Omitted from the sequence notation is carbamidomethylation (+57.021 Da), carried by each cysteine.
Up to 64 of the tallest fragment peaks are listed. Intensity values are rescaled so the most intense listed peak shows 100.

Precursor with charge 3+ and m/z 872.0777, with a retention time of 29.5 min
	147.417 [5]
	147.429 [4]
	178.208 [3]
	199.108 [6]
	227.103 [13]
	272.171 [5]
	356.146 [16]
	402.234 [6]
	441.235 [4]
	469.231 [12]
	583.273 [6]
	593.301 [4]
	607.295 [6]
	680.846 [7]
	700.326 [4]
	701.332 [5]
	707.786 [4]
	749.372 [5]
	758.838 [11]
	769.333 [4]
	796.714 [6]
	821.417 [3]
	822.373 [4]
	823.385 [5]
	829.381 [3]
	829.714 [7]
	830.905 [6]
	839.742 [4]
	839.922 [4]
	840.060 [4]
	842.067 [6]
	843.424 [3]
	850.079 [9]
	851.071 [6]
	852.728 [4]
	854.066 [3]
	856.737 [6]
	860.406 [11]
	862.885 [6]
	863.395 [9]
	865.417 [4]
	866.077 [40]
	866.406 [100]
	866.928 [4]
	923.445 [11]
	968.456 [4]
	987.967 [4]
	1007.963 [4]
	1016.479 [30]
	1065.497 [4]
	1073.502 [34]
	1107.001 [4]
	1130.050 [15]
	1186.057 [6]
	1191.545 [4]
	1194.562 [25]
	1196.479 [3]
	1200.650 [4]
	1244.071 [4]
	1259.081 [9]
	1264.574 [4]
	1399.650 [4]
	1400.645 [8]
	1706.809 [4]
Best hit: PEELNGENAYHCGLCLQRAPASK, probability 0.99
Modifications: only the fixed ones; Chemical formula: C109H172N34O37S2; Calculated mass: 2613.2064 Da; Explained intensity: 67%; Cleavages seen: 12 of 22
Interpreted peaks: 402.23 [y4], 1200.65 [y11], 680.85 [y12 2+], 749.37 [y13 2+], 830.91 [y14 2+], 923.45 [y16 2+], 987.97 [y17 2+], 1016.48 [y18 2+], 1073.50 [y19 2+], 1130.05 [y20 2+], 1194.56 [y21 2+], 796.71 [y21 3+], 1259.08 [y22 2+], 227.10 [b2], 356.15 [b3], 469.23 [b4], 583.27 [b5], 769.33 [b7], 707.79 [b12 2+], 1107.00 [b19 2+], 1007.96 [y18-NH3 2+], 1186.06 [y21-NH3 2+], 199.11 [a2], 441.24 [a4], 866.08 [parent-H2O 3+], 866.41 [parent-NH3 3+]

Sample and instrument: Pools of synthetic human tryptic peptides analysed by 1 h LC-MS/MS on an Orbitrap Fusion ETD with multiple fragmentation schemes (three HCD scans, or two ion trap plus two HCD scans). Sample details: run type: standard. Peptides were fragmented with HCD. The sample consists of synthetic peptides.